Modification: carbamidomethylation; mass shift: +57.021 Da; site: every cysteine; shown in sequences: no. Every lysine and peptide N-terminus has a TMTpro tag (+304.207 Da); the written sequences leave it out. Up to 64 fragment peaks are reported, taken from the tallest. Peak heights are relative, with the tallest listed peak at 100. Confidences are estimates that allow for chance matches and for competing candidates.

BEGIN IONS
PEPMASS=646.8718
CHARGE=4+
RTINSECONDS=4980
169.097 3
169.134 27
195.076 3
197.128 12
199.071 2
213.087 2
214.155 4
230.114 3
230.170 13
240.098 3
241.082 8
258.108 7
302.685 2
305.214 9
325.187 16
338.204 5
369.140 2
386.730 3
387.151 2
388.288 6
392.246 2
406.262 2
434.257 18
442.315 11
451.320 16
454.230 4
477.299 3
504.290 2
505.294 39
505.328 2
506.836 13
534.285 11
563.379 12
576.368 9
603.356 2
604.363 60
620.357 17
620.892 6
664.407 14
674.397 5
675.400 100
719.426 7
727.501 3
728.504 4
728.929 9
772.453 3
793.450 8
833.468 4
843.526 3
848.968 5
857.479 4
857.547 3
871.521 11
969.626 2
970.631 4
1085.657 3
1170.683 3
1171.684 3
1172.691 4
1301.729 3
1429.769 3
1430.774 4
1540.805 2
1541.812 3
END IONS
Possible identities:
1. EAVAPVQEESDLEKK [99%]
Modified residues: only the fixed ones | Formula: C95[13C]21H193N21[15N]6O37 | Mass error: +0.1 ppm | Share of listed intensity explained: 75% | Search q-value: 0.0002 | Protein match: Cytoplasmic dynein 1 intermediate chain 2 (DYNC1I2, Q13409) | Position in protein: 42-56 | Protein's organism: Homo sapiens | Measured neutral mass: 2583.458 Da | Residues whose order the peaks leave open: none
What each peak is: int(AP) at 169.10; int(PV-CO) at 169.13; int(PV) at 197.13; int(QE-CO) at 230.11; int(QE-H2O) at 240.10; int(QE) at 258.11; tag ion at 305.21; int(PVQ) at 325.19; int(QEE-H2O) at 369.14; int(QEE) at 387.15; a1 at 406.26; b1 at 434.26; y2++ at 442.32; y1 at 451.32; int(PVQE) at 454.23; a2 at 477.30; b2 at 505.29; y3++ at 506.84; y4++ at 563.38; a3 at 576.37; b3 at 604.36; y5++ at 620.89; y6++ at 664.41; b4 at 675.40; y7++ at 728.93; b5 at 772.45; y8++ at 793.45; a6 at 843.53; y9-NH3++ at 848.97; y9++ at 857.48; b6 at 871.52

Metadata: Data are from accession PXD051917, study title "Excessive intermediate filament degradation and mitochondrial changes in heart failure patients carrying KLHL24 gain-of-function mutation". Source organism: Homo sapiens. Digestion: trypsin. MS instrument: Orbitrap Exploris 480 | fragmentation: HCD.